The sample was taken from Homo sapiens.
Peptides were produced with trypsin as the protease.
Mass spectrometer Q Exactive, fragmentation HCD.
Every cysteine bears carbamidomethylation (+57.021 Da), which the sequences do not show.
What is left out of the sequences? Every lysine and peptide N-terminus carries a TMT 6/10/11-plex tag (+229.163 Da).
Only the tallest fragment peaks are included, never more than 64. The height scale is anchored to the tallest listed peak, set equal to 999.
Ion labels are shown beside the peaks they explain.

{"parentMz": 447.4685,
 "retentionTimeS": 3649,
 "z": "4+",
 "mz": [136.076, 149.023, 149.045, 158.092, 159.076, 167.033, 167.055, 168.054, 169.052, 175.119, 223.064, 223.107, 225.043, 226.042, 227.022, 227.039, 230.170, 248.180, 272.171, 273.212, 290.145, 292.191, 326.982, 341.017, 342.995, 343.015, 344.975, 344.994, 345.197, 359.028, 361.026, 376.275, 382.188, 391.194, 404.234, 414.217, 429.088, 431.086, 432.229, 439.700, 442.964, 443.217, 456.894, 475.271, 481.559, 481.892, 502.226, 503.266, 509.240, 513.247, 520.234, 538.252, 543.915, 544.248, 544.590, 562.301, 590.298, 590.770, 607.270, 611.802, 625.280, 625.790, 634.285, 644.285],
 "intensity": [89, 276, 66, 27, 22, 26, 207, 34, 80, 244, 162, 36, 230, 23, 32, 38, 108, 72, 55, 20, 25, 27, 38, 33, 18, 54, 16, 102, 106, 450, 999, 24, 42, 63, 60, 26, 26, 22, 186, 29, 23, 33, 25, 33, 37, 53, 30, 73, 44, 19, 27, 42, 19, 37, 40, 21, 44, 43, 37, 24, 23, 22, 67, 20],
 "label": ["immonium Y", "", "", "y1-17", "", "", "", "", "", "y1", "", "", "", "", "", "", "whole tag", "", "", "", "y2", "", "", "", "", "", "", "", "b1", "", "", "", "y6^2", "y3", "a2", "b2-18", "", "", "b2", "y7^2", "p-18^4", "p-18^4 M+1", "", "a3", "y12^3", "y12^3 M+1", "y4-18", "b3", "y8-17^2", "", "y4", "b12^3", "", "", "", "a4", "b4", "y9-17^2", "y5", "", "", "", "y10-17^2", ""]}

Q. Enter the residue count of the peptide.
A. 13 amino acid residues.

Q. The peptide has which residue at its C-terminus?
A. Arginine, symbol R.

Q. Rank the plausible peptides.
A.
* DSASYRDRSETDR (confidence 0.99)

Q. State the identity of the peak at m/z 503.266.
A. Peak at m/z 503.266, assigned b3: the first 3 residues (DSA), charge 1+.